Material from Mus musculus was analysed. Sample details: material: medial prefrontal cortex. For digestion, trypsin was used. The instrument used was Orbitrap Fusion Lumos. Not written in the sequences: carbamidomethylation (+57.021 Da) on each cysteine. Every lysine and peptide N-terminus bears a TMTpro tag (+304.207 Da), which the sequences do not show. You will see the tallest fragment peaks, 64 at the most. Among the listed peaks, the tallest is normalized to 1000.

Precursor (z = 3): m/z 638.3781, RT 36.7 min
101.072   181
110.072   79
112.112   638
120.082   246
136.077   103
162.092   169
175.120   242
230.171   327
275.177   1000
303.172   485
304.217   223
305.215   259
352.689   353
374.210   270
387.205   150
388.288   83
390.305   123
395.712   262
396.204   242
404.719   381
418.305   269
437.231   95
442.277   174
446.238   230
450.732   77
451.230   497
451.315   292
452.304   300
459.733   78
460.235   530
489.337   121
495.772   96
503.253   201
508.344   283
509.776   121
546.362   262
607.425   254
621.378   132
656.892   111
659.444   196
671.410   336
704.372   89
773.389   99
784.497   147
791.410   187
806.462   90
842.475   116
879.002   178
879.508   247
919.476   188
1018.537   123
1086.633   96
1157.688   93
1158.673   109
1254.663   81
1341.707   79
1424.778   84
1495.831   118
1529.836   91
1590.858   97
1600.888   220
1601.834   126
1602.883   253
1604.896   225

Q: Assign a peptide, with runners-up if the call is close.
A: LAGIQEFQDKR (near certain)

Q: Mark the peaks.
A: 101.072 imm. Q; 120.082 imm. F; 175.120 y_1; 304.217 y_2²⁺; 305.215 intact tag; 390.305 a_1; 418.305 b_1; 489.337 b_2; 546.362 b_3; 607.425 y_2; 659.444 b_4; 1424.778 y_9; 1495.831 y_10

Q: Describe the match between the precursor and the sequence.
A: m/z calculated: 638.3749. Resulting error: +5.1 ppm.

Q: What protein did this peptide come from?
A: Synaptojanin-1 (Synj1, Q8CHC4), residues 568 to 578.

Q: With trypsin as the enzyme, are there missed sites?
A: 1; cleavage was missed after K10.